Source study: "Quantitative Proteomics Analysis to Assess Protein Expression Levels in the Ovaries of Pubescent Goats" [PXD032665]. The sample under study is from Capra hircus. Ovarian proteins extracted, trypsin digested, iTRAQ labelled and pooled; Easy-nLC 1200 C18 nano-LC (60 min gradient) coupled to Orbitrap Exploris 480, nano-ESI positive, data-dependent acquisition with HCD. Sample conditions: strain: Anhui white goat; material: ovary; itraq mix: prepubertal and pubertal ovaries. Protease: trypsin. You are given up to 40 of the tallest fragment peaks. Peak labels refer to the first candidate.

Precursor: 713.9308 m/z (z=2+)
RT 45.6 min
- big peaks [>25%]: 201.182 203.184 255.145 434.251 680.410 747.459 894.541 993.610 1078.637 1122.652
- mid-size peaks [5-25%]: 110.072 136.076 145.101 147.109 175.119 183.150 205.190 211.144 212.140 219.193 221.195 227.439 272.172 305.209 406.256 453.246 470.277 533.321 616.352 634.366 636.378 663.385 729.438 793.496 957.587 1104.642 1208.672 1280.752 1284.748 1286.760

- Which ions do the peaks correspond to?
  175.119 = y(1), 272.172 = y(2), 470.277 = y(4), 680.410 = y(6), 793.496 = y(7), 894.541 = y(8), 993.610 = y(9), 434.251 = b(1), 533.321 = b(2), 634.366 = b(3), 747.459 = b(4), 957.587 = b(6), 255.145 = y(2)-NH3, 453.246 = y(4)-NH3, 663.385 = y(6)-NH3, 616.352 = b(3)-H2O, 729.438 = b(4)-H2O, 406.256 = a(1), 183.150 = LP-CO internal, 211.144 = LP internal

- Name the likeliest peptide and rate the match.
  (itraq8)-EVTLPLPTPR 99%

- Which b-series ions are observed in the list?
  b1, b2, b3, b4 and b6.

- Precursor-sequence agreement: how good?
  The error is -1.9 ppm, given a calculated m/z of 713.9322.

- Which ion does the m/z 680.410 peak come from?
  Ion y(6) is the peak at m/z 680.410: the last 6 residues (PLPTPR), charge 1+.